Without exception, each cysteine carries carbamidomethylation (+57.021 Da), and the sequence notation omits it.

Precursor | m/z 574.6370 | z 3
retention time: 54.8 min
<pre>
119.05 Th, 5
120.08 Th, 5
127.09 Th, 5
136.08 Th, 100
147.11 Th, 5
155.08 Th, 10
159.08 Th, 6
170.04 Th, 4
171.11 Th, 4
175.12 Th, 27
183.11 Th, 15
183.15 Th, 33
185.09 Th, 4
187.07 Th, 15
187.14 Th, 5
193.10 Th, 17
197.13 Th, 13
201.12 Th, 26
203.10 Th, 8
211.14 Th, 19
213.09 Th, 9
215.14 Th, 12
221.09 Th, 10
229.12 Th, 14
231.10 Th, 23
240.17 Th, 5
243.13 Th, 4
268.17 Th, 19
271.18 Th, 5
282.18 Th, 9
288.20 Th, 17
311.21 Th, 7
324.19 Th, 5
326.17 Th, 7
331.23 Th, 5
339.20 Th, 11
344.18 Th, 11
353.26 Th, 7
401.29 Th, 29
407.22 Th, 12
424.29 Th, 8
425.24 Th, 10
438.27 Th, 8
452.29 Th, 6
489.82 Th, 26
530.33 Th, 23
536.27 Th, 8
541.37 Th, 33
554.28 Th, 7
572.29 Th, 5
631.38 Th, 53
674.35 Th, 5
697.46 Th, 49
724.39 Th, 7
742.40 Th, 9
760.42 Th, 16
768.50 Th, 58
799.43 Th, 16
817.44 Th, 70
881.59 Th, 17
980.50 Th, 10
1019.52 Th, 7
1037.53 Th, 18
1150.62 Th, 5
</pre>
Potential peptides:
1. EVLTELGYGETEILR [firm]
Modified residues: none; Elemental formula: C76H124N18O27; Theoretical neutral mass: 1720.8883 Da; Mass error: +0.5 ppm; Matched intensity: 60%; Cleavages seen: 11 of 14
Peaks accounted for:
mz,ion
136.08,Imm-Y
817.44,y7
631.38,y5
401.29,y3
175.12,y1
201.12,a2
231.10,internal TE
530.33,y4
1037.53,y9
288.20,y2
193.10,internal GY-CO
760.42,y6
799.43,y7-H2O
187.07,internal GE
229.12,b2
197.13,internal LT-H2O
215.14,internal LT
344.18,internal LTE
425.24,b4-H2O
980.50,y8
221.09,internal GY
213.09,internal TE-H2O
742.40,b7
203.10,internal TE-CO
724.39,b7-H2O
326.17,internal LTE-H2O
554.28,b5-H2O
1019.52,y9-H2O
159.08,internal GE-CO
572.29,b5
187.14,internal LT-CO
271.18,y2-NH3
324.19,b3-H2O
243.13,internal EL
Likely co-fragmented peptide: LGPLAGVPLALK, charge 2, m/z 574.87; its peaks: y1 147.11, b2 171.11, b3 268.17, y3 331.23, b5 452.29, y5 541.37, y7 697.46, y8 768.50, y9 881.59

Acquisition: Sample species: Frankia alni ACN14a. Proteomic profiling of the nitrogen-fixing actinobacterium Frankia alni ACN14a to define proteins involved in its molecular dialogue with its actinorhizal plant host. Sample conditions: strain: ACN14a. Digestion of the proteins employed trypsin. The data come from Q Exactive.